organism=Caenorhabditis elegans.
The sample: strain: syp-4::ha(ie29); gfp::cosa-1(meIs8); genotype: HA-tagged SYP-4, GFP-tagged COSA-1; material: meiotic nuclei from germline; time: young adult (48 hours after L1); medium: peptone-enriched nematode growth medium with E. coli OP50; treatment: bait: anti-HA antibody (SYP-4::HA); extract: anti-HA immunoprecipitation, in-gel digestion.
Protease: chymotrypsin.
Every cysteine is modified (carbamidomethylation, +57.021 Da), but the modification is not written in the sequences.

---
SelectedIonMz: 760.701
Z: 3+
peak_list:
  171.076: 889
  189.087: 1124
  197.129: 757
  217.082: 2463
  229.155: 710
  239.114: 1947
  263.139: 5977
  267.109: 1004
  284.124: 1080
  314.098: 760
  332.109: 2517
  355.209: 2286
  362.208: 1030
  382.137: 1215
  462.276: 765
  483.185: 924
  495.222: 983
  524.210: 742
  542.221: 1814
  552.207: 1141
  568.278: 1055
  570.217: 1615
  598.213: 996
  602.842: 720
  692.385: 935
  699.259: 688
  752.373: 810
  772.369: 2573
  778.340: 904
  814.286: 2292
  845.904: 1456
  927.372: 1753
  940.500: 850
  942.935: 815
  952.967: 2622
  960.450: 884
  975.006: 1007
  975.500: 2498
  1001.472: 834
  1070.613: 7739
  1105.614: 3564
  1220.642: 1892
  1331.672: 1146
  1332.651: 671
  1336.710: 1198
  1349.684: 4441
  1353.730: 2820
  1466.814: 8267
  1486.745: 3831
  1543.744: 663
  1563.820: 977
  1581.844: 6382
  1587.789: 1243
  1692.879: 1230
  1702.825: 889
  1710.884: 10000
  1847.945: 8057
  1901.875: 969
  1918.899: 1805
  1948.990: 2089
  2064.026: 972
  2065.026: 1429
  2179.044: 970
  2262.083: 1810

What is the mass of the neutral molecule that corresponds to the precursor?
Taking the proton mass 1.00728 off the m/z and then multiplying by 3 gives 2279.081 Da.

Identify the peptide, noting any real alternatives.
TDDTHEDLPADIARRPDVPF (high)

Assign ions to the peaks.
a2+ = 189.09, int(VP) = 197.13, b2+ = 217.08, int(TH) = 239.11, y2+ = 263.14, int(HE) = 267.11, int(PAD) = 284.12, b3-H2O+ = 314.10, b3+ = 332.11, y3+ = 362.21, int(HED) = 382.14, int(DTHE) = 483.19, int(HEDL) = 495.22, a5+ = 542.22, b5-H2O+ = 552.21, b5+ = 570.22, b6+ = 699.26, b7+ = 814.29, b8+ = 927.37, y8-NH3+ = 940.50, y17++ = 975.01, y9+ = 1070.61, y12-NH3+ = 1336.71, y12+ = 1353.73, y13+ = 1466.81, y14-H2O+ = 1563.82, y14+ = 1581.84, y15-H2O+ = 1692.88, y15+ = 1710.88, y16+ = 1847.95, b17-NH3+ = 1901.88, b17+ = 1918.90, y17+ = 1948.99, y18+ = 2064.03, y18+ M+1 = 2065.03, y19+ = 2179.04